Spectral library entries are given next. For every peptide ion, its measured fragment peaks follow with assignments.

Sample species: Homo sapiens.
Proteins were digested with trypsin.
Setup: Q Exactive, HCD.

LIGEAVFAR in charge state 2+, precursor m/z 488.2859
70.065 ... 619
72.081 ... 687 (V immonium)
83.266 ... 391
84.044 ... 282 (E-H2O immonium)
84.081 ... 299
86.097 ... 10000 (L/I immonium)
92.665 ... 380
110.071 ... 519
120.080 ... 1038 (F immonium)
129.065 ... 302
129.102 ... 394
136.075 ... 557
143.117 ... 265
147.044 ... 242
147.112 ... 401
158.092 ... 390 (y_1-NH3)
159.092 ... 335
175.118 ... 1439 (y_1)
185.164 ... 532
187.071 ... 327 (internal GE)
187.086 ... 275
199.180 ... 5576 (a_2)
201.123 ... 552
227.174 ... 887 (b_2)
229.118 ... 294
258.108 ... 741 (internal GEA)
260.139 ... 492
262.150 ... 832
268.132 ... 341
288.133 ... 508
376.196 ... 417 (y_3-NH3)
393.223 ... 371 (y_3)
492.290 ... 392 (y_4)
563.329 ... 1417 (y_5)
634.374 ... 352
686.383 ... 391
692.368 ... 419 (y_6)
747.462 ... 250
749.391 ... 7310 (y_7)
862.477 ... 945 (y_8)
Estimated confidence: very strong, 99%